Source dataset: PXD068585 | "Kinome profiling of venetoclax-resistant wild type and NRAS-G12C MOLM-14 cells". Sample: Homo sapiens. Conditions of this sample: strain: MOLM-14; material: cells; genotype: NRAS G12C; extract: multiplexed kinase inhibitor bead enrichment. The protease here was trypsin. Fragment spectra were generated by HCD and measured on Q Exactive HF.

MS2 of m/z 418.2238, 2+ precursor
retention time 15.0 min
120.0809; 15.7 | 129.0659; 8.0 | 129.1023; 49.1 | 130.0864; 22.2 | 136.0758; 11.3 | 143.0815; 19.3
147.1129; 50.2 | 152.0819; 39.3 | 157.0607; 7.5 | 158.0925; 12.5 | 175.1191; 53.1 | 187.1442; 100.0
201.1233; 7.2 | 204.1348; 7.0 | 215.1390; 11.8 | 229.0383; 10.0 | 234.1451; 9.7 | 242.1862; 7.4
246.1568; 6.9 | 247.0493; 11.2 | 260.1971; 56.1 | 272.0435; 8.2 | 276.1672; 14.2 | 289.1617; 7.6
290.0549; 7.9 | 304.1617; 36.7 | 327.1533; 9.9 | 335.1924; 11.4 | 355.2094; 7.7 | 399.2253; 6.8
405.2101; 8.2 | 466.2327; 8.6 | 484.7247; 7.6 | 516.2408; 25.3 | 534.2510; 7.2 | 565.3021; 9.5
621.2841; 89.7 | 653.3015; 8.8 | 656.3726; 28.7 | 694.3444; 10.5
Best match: [Acetyl]-HPALEAR
Confidence: favoured, 80%
Lower-ranked matches: none of these (outside chance, 20%)
Fragment matches:
a1: 152.0819
y1-NH3: 158.0925
y1: 175.1191
y2: 246.1568
y6: 656.3726